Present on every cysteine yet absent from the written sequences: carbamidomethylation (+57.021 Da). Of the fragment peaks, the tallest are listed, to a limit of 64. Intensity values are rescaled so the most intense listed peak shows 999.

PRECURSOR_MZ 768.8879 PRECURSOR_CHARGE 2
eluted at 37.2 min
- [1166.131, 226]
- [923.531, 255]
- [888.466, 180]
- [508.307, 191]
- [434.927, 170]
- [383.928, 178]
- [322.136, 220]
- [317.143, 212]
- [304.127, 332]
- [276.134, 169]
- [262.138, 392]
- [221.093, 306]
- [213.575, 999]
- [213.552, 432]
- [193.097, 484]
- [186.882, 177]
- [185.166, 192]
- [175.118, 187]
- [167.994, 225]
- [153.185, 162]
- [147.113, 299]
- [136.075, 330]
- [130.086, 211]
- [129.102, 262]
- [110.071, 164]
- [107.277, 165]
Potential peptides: {"GYTEYHQLGLIDK": "90%"}
Modified residues: none; Elemental formula: C70H105N17O22; Precursor mass error: -0.5 ppm; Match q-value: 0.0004; Protein: Threonine synthase (thrC, P9WG59); Location: 207-219; Measured neutral mass: 1535.761 Da
Peaks accounted for: 193.097 a2, 262.138 y2, 304.127 b3-H2O, 136.075 immonium Y, 221.093 b2, 147.113 y1, 129.102 y1-H2O, 923.531 y8, 322.136 b3, 130.086 y1-NH3, 110.071 immonium H

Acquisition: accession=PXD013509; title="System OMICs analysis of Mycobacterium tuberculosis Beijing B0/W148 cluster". The sample comes from Mycobacterium tuberculosis. Conditions of this sample: material: cells; medium: Middlebrook 7H9 with OADC; extract: whole-cell lysate, in-gel trypsin digest. The protease used was trypsin. The mass spectrometer was Q Exactive.